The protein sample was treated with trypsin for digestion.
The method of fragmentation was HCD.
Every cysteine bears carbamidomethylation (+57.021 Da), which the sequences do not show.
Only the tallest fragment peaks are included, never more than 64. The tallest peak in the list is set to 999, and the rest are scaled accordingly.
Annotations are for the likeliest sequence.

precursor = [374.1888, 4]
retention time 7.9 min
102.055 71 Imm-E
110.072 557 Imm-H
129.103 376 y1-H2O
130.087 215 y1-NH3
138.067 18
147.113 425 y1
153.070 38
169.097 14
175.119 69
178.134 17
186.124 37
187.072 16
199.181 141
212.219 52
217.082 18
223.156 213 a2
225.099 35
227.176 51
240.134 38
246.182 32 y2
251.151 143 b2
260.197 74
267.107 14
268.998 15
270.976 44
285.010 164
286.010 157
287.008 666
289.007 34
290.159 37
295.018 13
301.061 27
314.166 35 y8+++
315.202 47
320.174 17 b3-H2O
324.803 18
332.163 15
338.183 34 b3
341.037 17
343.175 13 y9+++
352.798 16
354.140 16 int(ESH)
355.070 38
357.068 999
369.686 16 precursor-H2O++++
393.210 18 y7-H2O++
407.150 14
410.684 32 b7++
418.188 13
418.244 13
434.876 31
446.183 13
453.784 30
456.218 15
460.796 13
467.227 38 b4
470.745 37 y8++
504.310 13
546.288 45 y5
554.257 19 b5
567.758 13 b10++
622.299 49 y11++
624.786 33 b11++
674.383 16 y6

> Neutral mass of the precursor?
Using (m/z − 1.00728) × 4, the mass is 1492.726 Da.

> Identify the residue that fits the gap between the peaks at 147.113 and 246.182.
They sit 99.069 apart, and that matches valine (V) (residue mass 99.068).

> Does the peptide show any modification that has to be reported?
None to report.

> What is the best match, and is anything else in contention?
#1 HISESHEKGENVK (99%)

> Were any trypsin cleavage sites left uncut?
The sequence shows 1: after K8.

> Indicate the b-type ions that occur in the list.
b2, b3, b4, b5, b7, b10 and b11.

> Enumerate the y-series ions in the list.
y1, y2, y5, y6, y8, y9 and y11.

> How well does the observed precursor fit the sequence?
The calculated value is m/z 374.1890, and the resulting error is -0.6 ppm.